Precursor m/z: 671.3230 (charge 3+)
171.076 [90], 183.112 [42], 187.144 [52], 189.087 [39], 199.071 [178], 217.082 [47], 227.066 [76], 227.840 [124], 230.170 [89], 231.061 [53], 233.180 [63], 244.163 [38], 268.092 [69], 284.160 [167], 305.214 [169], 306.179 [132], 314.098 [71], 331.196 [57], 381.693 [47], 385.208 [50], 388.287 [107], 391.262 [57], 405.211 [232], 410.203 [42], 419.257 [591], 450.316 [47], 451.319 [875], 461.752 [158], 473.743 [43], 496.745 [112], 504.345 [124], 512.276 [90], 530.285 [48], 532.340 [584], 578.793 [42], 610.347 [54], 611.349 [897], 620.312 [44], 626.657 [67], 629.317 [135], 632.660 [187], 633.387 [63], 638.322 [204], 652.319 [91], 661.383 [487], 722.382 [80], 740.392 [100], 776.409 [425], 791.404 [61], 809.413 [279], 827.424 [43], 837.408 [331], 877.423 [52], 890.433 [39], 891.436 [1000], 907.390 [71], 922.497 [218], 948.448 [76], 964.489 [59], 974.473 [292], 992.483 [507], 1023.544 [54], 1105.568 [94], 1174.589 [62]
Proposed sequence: (tmtpro)-NLEDDTLS(ph)EC(cam)K(tmtpro) (0.99)
Mods: a TMTpro tag on the N-terminus, phosphorylation on S8, carbamidomethylation on C10 and a TMTpro tag on K11; Error: +0.3 ppm; Explained intensity: 74%; Cleavages seen: 10 of 10; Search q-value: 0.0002; Source protein: Zinc finger protein 638 (ZNF638, Q14966)
Peak identities:
171.076 [90] [unknown], 183.112 [42] [unknown], 187.144 [52] [unknown], 189.087 [39] [int DT-CO], 199.071 [178] [int DT-H2O], 217.082 [47] [int DT], 227.066 [76] [unknown], 227.840 [124] [unknown], 230.170 [89] [unknown], 231.061 [53] [int DD], 233.180 [63] [unknown], 244.163 [38] [unknown], 268.092 [69] [unknown], 284.160 [167] [unknown], 305.214 [169] [tag ion], 306.179 [132] [y2++], 314.098 [71] [unknown], 331.196 [57] [unknown], 381.693 [47] [unknown], 385.208 [50] [unknown], 388.287 [107] [unknown], 391.262 [57] [a1+], 405.211 [232] [y4-H3PO4++], 410.203 [42] [unknown], 419.257 [591] [b1+], 450.316 [47] [unknown], 451.319 [875] [y1+], 461.752 [158] [y5-H3PO4++], 473.743 [43] [unknown], 496.745 [112] [unknown], 504.345 [124] [a2+], 512.276 [90] [y6-H3PO4++], 530.285 [48] [unknown], 532.340 [584] [b2+], 578.793 [42] [unknown], 610.347 [54] [unknown], 611.349 [897] [y2+], 620.312 [44] [unknown], 626.657 [67] [unknown], 629.317 [135] [unknown], 632.660 [187] [unknown], 633.387 [63] [a3+], 638.322 [204] [unknown], 652.319 [91] [unknown], 661.383 [487] [b3+], 722.382 [80] [y3-H2O+], 740.392 [100] [y3+], 776.409 [425] [b4+], 791.404 [61] [unknown], 809.413 [279] [y4-H3PO4+], 827.424 [43] [unknown], 837.408 [331] [unknown], 877.423 [52] [unknown], 890.433 [39] [unknown], 891.436 [1000] [b5+], 907.390 [71] [y4+], 922.497 [218] [y5-H3PO4+], 948.448 [76] [unknown], 964.489 [59] [a6+], 974.473 [292] [b6-H2O+], 992.483 [507] [b6+], 1023.544 [54] [y6-H3PO4+], 1105.568 [94] [b7+], 1174.589 [62] [b8-H3PO4+]

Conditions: Derived from Homo sapiens. Sample conditions: method: TMTpro 18-plex, Orbitrap HCD MS2. Proteins were cut into peptides with trypsin. The experiment used HCD for fragmentation.